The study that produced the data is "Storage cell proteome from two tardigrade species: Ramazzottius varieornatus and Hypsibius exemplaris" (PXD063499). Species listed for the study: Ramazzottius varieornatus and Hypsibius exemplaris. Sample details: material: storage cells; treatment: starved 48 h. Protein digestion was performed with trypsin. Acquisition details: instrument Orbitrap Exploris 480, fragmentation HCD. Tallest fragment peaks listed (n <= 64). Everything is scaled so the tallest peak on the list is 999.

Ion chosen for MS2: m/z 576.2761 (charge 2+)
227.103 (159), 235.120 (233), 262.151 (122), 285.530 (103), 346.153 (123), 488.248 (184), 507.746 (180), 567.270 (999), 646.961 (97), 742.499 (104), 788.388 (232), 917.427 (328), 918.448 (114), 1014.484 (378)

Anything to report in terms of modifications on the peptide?
No.

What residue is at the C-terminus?
R (arginine).

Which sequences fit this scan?
1. HPEQATPESR (very high)

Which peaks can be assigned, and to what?
227.103 -> int PE, 235.120 -> b2, 262.151 -> y2, 346.153 -> b3-18, 488.248 -> y4, 507.746 -> y9^2+, 567.270 -> precursor-18^2+, 788.388 -> y7, 917.427 -> y8, 1014.484 -> y9

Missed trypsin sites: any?
Missed cleavages: none.